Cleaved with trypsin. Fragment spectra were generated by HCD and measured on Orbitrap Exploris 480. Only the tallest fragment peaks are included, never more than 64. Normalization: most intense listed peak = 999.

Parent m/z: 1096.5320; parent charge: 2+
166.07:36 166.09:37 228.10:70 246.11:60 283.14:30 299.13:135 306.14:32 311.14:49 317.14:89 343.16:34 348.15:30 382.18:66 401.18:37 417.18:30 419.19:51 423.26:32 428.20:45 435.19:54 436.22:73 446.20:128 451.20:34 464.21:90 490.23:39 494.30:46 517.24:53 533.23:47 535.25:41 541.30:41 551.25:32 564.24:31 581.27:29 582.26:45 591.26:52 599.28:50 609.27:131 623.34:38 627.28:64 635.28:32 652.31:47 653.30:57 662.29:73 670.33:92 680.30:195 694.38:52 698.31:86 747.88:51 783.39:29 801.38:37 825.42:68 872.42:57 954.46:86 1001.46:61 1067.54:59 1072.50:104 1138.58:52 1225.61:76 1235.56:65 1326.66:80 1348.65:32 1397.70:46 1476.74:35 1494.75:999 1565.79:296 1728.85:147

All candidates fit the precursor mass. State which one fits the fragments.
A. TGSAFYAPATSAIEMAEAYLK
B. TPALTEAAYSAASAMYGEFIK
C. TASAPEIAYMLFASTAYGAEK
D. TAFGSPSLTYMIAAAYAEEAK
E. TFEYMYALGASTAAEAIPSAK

A: TGSAFYAPATSAIEMAEAYLK. Per candidate, the matched b and y ions number 21 for A, 0 for B, 0 for C, 2 for D and 0 for E.

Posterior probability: 0.99
Marked peaks:
423.26 y3
494.30 y4
623.34 y5
694.38 y6
825.42 y7
954.46 y8
1067.54 y9
1138.58 y10
1225.61 y11
1326.66 y12
1397.70 y13
1494.75 y14
747.88 y14²⁺
1565.79 y15
783.39 y15²⁺
1728.85 y16
246.11 b3
317.14 b4
464.21 b5
627.28 b6
698.31 b7
1476.74 y14-H2O
228.10 b3-H2O
299.13 b4-H2O
446.20 b5-H2O
609.27 b6-H2O
680.30 b7-H2O
436.22 a5
599.28 a6
283.14 int. FY-CO
306.14 int. SAF
311.14 int. FY
382.18 int. AFY
435.19 int. AEAY
541.30 int. PATSAI